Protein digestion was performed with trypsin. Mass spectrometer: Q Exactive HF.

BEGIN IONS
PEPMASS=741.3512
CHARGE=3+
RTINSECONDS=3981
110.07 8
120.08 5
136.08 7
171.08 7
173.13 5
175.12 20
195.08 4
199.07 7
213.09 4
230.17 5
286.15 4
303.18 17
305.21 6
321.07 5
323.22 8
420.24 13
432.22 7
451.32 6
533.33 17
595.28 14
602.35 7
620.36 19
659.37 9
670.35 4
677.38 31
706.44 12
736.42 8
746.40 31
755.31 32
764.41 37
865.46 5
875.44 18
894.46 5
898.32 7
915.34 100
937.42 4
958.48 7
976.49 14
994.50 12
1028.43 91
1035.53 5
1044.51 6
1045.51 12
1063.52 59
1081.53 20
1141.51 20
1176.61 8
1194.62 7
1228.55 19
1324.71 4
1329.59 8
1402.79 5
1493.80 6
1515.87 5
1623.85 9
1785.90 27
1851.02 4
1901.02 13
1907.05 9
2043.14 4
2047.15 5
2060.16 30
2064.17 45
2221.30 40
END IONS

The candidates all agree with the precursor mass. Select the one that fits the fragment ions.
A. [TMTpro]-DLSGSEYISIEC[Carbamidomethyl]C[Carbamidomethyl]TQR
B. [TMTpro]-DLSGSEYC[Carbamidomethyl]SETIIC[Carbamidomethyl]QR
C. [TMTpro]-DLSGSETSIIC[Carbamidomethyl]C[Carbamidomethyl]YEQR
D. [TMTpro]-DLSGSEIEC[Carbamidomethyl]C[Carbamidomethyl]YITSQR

[TMTpro]-DLSGSETSIIC[Carbamidomethyl]C[Carbamidomethyl]YEQR, choice C.

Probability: 99%
Explained peaks:
immonium Y: 136.08
y1: 175.12
y2-NH3: 286.15
y2: 303.18
intact tag: 305.21
internal C[Carbamidomethyl]C[Carbamidomethyl]: 321.07
b1: 420.24
y3: 432.22
b2: 533.33
y4: 595.28
b3-H2O: 602.35
b3: 620.36
b4-H2O: 659.37
b4: 677.38
a5: 736.42
b5-H2O: 746.40
y5: 755.31
b5: 764.41
b6-H2O: 875.44
y6-NH3: 898.32
y6: 915.34
b7-H2O: 976.49
b7: 994.50
y7: 1028.43
b8-H2O: 1063.52
b8: 1081.53
y8: 1141.51
b9-H2O: 1176.61
b9: 1194.62
y9: 1228.55
y10: 1329.59